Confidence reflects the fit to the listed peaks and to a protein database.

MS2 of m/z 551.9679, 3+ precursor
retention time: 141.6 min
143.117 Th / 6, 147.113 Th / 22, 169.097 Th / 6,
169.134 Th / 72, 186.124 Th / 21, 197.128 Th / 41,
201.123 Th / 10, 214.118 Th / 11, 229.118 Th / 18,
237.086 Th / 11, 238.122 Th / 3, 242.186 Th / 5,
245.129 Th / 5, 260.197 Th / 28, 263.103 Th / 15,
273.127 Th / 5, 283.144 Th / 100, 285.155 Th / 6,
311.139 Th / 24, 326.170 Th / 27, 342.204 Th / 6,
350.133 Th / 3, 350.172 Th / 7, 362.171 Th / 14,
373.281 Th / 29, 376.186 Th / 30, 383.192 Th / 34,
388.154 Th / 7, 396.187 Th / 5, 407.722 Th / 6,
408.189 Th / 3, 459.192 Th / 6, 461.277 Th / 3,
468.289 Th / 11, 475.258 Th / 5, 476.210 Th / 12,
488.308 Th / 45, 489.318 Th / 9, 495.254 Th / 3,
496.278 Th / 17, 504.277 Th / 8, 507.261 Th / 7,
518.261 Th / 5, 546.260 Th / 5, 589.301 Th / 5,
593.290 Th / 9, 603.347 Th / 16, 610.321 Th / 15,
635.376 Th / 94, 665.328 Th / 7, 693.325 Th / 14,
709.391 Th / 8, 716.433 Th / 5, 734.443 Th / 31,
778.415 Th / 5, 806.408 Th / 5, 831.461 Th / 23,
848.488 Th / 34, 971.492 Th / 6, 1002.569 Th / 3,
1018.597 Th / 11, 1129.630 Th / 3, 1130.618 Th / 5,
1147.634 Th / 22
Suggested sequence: YFPVEGLNVFDLLK (99%)
Theoretical neutral mass: 1652.8814 Da
Bond coverage: 12 of 13
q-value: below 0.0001
Protein match: Large ribosomal subunit protein uL4 (rplD, P61061)
Organism: Bdellovibrio bacteriovorus
Measured neutral mass: 1652.882 Da
Interpreted peaks: 147.113 -> y1, 169.134 -> int. PV-CO, 186.124 -> int. NV-CO, 197.128 -> int. PV, 201.123 -> int. VE-CO, 214.118 -> int. NV, 229.118 -> int. VE, 242.186 -> y2-H2O, 245.129 -> int. FP, 260.197 -> y2, 263.103 -> int. FD, 283.144 -> a2, 285.155 -> int. GLN, 311.139 -> b2, 326.170 -> int. PVE, 342.204 -> int. DLL, 362.171 -> int. VFD, 373.281 -> y3, 376.186 -> int. FDL, 383.192 -> int. PVEG, 408.189 -> b3, 475.258 -> int. VFDL, 488.308 -> y4, 496.278 -> int. PVEGL, 507.261 -> b4, 610.321 -> int. PVEGLN, 635.376 -> y5, 665.328 -> a6, 693.325 -> b6, 716.433 -> y6-H2O, 734.443 -> y6, 778.415 -> a7, 806.408 -> b7, 831.461 -> y7-NH3, 848.488 -> y7, 1018.597 -> y9, 1129.630 -> y10-H2O, 1130.618 -> y10-NH3, 1147.634 -> y10

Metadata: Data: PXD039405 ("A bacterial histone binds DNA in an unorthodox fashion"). The sample: organism: Bdellovibrio bacteriovorus; material: cells; extract: whole cell extract; method: Q Exactive, HCD, 120 min gradient. Protein cleavage by trypsin. MS/MS fragmentation: HCD.